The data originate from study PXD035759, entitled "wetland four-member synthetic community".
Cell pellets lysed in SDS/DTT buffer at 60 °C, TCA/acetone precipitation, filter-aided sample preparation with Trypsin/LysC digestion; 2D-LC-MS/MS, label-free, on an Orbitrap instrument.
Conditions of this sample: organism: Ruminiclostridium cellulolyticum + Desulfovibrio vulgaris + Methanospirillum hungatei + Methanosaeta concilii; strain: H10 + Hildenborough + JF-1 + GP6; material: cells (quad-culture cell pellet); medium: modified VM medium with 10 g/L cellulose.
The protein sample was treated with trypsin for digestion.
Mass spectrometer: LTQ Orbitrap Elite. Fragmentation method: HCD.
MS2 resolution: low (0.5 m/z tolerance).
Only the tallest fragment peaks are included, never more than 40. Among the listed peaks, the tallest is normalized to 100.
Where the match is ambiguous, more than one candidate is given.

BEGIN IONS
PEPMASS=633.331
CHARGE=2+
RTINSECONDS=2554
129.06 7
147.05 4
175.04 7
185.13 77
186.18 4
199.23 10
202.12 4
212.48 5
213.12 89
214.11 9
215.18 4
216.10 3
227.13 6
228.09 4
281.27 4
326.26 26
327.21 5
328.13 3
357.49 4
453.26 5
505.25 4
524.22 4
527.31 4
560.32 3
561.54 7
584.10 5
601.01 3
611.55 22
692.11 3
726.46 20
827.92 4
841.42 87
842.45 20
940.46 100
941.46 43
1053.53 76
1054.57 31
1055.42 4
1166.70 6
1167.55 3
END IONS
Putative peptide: VLIVDDSAFMR, confident
Formula: C56H92N14O17S
Calculated mass: 1264.6486 Da
Matched intensity: 86%
Cleavages seen: 9 of 10
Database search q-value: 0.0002
Precursor neutral mass: 1264.647 Da
Identified fragments: 175.04 = y1 | 185.13 = a2 | 213.12 = b2 | 326.26 = b3 | 453.26 = y3 | 524.22 = y4 | 527.31 = y9^2 | 584.10 = y10^2 | 611.55 = y5 | 726.46 = y6 | 841.42 = y7 | 842.45 = y7 13C | 940.46 = y8 | 941.46 = y8 13C | 1053.53 = y9 | 1054.57 = y9 13C | 1166.70 = y10 | 1167.55 = y10 13C